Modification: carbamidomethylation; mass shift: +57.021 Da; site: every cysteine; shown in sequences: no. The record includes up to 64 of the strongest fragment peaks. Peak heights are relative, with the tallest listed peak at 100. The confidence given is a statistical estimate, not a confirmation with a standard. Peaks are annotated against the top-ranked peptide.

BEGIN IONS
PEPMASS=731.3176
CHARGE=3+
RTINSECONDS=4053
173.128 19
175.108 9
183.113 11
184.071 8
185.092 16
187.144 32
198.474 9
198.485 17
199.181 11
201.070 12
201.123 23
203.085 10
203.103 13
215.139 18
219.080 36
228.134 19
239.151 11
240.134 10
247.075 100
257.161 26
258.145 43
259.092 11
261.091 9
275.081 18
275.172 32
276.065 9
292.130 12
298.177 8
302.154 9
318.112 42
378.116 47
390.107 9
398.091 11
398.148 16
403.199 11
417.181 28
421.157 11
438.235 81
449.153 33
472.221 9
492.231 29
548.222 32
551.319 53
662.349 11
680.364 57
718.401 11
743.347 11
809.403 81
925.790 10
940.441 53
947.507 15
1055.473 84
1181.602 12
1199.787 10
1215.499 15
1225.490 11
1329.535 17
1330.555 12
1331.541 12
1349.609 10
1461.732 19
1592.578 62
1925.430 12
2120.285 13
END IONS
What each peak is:
- 275.172: y2 +QK
- 438.235: y3 +Y
- 551.319: y4 +L
- 680.364: y5 +E
- 809.403: y6 +E
- 940.441: y7 +M
- 1055.473: y8 +D
- 1215.499: y9 +C
- 1329.535: y10 +N
- 247.075: b2 +MD
- 378.116: b3 +M
- 449.153: b4 +A
- 548.222: b5 +V
- 257.161: y2-H2O
- 258.145: y2-NH3
- 662.349: y5-H2O
- 219.080: a2
- 421.157: a4
- 173.128: int. VT-CO
- 175.108: int. TT-CO
- 183.113: int. VT-H2O
- 185.092: int. TT-H2O
- 187.144: int. TL-CO
- 201.123: int. VT
- 203.085: int. MA
- 203.103: int. TT
- 215.139: int. TL
- 228.134: int. LN
- 259.092: int. EE
- 261.091: int. ME
- 275.081: int. NC
- 276.065: int. CD
- 292.130: int. YQ
- 302.154: int. MAV
- 318.112: int. DMA
- 390.107: int. NCD
- 403.199: int. MAVT
- 417.181: int. DMAV
Ranking:
1. MDMAVTTLNCDMEELYQK - high
Formula: C90H146N22O33S4; Precursor error: +0.2 ppm; Explained intensity: 75%; Backbone bonds with an ion: 13 of 17; Protein: Tr-type G domain-containing protein (A0A5K4F8X9); Residues the ladder does not order: M1-D2, T6-L8, Q17-K18

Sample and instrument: Species sampled: Schistosoma mansoni. The sample: material: esophageal fragment; time: adult, 45 days after mouse infection. Proteolysis: trypsin.